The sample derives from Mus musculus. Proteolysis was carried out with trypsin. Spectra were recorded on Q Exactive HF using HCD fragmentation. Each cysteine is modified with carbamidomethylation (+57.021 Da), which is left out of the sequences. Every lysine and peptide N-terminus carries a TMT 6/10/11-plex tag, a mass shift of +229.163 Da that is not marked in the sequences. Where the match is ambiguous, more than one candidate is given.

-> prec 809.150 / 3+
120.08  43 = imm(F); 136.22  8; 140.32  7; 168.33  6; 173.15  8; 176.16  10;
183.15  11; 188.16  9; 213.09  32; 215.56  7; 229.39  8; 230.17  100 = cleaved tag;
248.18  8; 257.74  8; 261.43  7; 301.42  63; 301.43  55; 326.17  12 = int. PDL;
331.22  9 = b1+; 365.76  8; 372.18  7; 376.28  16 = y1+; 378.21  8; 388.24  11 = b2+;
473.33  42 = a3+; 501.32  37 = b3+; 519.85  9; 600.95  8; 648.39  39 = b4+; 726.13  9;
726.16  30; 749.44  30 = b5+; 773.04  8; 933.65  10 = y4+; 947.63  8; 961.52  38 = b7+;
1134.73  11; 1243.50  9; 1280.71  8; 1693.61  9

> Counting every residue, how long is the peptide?
16 residues.

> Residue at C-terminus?
Lysine [K].

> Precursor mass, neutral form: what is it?
The m/z less the proton mass (1.00728), all multiplied by 3, is 2424.428 Da.

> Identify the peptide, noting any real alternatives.
TGLFTPDLAFEATVKK [99%]

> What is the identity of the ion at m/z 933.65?
m/z 933.65 is y4+: the last 4 residues (TVKK), charge 1+.

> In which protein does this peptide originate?
Isoform 3 of Dynamin-1 (Dnm1, P39053-3), residues 400 to 415 (other genes whose proteins hold it: 1).

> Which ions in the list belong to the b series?
b1, b2, b3, b4, b5 and b7.